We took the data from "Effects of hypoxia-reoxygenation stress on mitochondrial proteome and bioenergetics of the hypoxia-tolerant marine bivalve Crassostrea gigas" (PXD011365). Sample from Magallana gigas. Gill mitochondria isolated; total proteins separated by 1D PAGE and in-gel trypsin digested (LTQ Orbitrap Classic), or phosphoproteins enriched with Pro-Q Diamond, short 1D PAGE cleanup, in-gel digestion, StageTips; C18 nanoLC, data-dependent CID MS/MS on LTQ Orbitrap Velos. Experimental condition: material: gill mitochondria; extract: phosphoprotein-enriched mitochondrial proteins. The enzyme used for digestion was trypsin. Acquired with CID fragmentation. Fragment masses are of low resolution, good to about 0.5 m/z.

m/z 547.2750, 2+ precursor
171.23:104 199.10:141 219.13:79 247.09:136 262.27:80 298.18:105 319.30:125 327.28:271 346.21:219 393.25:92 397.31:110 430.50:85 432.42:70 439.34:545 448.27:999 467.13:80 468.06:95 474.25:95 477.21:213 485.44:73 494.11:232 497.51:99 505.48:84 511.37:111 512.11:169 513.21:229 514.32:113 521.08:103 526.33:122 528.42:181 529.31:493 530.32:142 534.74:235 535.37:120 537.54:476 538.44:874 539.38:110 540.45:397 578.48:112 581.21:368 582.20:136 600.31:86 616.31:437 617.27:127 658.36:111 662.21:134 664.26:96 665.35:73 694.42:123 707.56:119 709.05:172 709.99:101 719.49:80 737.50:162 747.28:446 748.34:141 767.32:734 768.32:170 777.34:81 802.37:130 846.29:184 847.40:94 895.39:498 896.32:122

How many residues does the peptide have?
9 residues long.

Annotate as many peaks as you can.
448.27 → y7^2+
538.44 → p-H2O^2+
767.32 → y6
895.39 → y7
581.21 → y5
327.28 → b3
494.11 → y4
513.21 → b4
477.21 → y4-NH3
768.32 → y6 isotope
199.10 → b2
582.20 → y5 isotope
896.32 → y7 isotope
393.25 → y3
600.31 → b5

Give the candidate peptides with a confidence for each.
  VVQWSTMSR | 0.99

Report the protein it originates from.
39S ribosomal protein L13, mitochondrial (CGI_10024584, K1RWD8), residues 6 to 14; number of other genes with the same peptide: 1.

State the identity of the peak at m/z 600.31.
m/z 600.31 represents b5, namely the first 5 residues (VVQWS), charge 1+.

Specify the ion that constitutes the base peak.
The peak at m/z 448.27 is assigned to y7^2+, which represents the last 7 residues (QWSTMSR), charge 2+.

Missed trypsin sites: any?
No site was missed.